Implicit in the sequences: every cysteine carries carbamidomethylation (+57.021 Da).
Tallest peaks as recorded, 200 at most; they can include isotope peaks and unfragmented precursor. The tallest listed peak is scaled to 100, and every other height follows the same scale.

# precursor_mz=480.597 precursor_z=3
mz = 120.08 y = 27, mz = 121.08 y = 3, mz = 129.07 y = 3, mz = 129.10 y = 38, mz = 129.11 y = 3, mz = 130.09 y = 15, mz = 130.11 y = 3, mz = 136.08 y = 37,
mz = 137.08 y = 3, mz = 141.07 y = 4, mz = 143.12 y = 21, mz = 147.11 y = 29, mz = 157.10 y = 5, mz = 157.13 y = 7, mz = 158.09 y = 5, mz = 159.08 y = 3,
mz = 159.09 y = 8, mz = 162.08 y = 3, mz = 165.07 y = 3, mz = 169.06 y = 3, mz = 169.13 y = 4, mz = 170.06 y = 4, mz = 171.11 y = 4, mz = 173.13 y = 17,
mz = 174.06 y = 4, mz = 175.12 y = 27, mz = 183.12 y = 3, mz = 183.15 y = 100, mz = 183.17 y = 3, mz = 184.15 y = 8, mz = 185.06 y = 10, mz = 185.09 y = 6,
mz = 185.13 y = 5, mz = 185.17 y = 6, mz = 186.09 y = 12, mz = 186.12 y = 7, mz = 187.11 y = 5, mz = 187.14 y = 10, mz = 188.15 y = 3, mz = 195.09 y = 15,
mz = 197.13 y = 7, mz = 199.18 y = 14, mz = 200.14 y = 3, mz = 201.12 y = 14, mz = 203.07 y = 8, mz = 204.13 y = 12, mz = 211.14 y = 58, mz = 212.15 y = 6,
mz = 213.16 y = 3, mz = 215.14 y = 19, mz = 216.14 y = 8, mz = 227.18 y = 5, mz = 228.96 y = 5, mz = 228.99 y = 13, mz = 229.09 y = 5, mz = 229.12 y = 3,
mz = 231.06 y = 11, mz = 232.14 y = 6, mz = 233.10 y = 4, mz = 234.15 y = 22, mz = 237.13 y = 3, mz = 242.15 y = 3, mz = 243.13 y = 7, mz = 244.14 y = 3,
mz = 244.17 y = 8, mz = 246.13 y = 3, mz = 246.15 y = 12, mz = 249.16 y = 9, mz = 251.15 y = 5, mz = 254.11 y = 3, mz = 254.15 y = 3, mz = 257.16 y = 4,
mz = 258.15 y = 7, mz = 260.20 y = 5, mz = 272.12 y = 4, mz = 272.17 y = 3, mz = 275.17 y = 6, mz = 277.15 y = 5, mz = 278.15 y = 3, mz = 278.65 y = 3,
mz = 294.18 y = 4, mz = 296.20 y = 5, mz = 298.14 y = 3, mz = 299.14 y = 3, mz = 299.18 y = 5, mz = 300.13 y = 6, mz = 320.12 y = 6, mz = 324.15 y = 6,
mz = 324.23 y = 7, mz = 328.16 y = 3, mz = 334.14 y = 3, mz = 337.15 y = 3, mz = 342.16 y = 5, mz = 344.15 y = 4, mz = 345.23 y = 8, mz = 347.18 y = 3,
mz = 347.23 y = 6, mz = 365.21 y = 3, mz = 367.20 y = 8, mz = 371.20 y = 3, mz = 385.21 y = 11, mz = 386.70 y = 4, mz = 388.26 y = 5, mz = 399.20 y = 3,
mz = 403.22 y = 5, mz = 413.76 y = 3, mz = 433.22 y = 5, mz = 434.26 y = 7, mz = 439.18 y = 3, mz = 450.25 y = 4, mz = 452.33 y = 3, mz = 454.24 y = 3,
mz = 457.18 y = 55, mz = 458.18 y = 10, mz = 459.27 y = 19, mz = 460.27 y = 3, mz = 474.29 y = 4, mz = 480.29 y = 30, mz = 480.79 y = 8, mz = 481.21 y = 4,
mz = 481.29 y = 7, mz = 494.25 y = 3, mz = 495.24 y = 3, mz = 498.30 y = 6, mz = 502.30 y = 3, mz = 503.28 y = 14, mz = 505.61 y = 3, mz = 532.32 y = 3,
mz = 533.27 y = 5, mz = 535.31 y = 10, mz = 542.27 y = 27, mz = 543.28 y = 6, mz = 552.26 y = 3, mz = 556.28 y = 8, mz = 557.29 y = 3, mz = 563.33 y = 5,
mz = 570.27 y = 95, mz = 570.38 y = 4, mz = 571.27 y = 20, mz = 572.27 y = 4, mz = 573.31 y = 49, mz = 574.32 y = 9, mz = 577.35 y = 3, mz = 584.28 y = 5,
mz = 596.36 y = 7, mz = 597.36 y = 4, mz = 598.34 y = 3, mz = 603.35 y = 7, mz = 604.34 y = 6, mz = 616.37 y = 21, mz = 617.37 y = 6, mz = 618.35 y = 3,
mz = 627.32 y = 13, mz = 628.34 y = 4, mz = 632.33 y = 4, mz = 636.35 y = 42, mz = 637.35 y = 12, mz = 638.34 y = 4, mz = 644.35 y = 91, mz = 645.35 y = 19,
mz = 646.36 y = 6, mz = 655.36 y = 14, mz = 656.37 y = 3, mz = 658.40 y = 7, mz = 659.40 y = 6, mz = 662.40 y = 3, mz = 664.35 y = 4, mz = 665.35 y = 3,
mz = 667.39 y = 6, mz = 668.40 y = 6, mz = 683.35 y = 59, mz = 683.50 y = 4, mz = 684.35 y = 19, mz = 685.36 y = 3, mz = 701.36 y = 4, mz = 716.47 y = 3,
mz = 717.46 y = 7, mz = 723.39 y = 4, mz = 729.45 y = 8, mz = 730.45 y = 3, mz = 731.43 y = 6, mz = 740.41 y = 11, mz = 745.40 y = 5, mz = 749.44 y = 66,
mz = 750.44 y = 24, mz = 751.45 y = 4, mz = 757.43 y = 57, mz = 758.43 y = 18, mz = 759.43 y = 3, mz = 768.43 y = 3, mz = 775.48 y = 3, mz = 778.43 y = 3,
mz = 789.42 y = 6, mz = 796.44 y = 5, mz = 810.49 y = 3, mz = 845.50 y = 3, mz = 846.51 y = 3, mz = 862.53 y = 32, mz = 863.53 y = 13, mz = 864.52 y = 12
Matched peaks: {"175.12": "y1 +R", "246.15": "y2 +A", "345.23": "y3 +V", "459.27": "y4 +N", "573.31": "y5 +N", "644.35": "y6 +A", "757.43": "y7 +I", "195.09": "b2 +HG", "342.16": "b3 +F", "457.18": "b4 +D", "229.09": "b4²⁺", "570.27": "b5 +I", "683.35": "b6 +I", "796.44": "b7 +I", "158.09": "y1-NH3", "556.28": "y5-NH3", "278.65": "y5-NH3²⁺", "627.32": "y6-NH3", "740.41": "y7-NH3", "324.15": "b3-H2O", "552.26": "b5-H2O", "778.43": "b7-H2O", "542.27": "a5", "655.36": "a6", "300.13": "internal ANN", "320.12": "internal GFD", "328.16": "internal NNV", "399.20": "internal ANNV", "120.08": "immonium F", "129.11": "immonium R", "121.08": "immonium F M+1", "458.18": "b4 M+1", "460.27": "y4 M+1", "543.28": "a5 M+1", "557.29": "y5-NH3 M+1", "571.27": "b5 M+1", "572.27": "b5 M+2", "574.32": "y5 M+1", "645.35": "y6 M+1", "646.36": "y6 M+2", "684.35": "b6 M+1", "758.43": "y7 M+1"}
Top candidate: HGFDIIIANNVAR
How sure: 0.99
Lower-ranked matches: none close
Mods: none | Elemental formula: C64H102N20O18 | Theoretical neutral mass: 1438.7681 Da | Cleavages seen: 11 of 12 | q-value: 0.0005 | Residues whose order the peaks leave open: H1-G2

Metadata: Experimental condition: organism: Metallosphaera javensis and Candidatus Micrarchaeota ARM-1; material: whole cells; treatment: co-culture with symbiont ARM-1. Proteins were subjected to digestion with trypsin. Note that the data were acquired on Orbitrap Exploris 480 with HCD fragmentation.